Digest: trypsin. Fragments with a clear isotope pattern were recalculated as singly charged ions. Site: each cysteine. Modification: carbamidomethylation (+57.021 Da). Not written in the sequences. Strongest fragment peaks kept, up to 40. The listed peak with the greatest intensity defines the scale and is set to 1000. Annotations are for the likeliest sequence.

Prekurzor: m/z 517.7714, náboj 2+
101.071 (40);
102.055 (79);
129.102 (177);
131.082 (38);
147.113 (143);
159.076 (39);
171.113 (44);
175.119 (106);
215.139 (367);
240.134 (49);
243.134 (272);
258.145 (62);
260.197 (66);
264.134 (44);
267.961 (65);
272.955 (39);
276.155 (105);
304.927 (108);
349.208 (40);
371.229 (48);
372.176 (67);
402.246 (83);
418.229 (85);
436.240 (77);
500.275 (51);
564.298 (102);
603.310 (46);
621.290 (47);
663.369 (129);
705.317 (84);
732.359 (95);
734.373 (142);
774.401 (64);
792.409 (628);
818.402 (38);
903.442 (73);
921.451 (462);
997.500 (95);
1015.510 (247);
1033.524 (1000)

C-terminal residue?
Lysine (K).

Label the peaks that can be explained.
{"147.113": "y1", "349.208": "y3", "436.240": "y4", "564.298": "y5", "663.369": "y6", "792.409": "y7", "921.451": "y8", "243.134": "b2", "372.176": "b3", "129.102": "y1-H2O", "418.229": "y4-H2O", "774.401": "y7-H2O", "903.442": "y8-H2O", "215.139": "a2", "101.071": "imm(Q)", "102.055": "imm(E)"}

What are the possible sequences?
IEEVQSTTK
Assignment confidence: 99%
Lower-ranked matches: n/a